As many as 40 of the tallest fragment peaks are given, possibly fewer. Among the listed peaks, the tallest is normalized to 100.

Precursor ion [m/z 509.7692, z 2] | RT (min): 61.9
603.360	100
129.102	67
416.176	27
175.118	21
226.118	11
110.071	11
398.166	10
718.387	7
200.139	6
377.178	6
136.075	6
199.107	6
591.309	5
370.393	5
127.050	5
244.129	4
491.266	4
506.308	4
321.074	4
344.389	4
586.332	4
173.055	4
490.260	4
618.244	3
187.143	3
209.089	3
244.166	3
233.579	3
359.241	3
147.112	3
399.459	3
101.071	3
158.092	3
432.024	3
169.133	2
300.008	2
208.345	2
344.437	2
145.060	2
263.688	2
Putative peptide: GDKDPFALR (99%)
PTMs: none | Error: -0.5 ppm | Share of listed intensity explained: 51% | Cleavages seen: 6 of 8 | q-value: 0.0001 | Measured neutral mass: 1017.524 Da | Stretches of unproven order: G1-D2, A7-L8
Assigned peaks: 145.060 is a2, 158.092 is y1-NH3, 173.055 is b2, 175.118 is y1, 244.129 is int DK, 359.241 is y3, 398.166 is b4-H2O, 416.176 is b4, 506.308 is y4, 586.332 is y5-NH3, 603.360 is y5, 718.387 is y6

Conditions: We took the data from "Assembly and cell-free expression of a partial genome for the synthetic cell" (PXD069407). The sample: material: cell-free expression reaction (PURE system); time: 16 h at 37 °C; extract: tryptic digest. Cleaved with trypsin. Mass spectrometer: Q Exactive.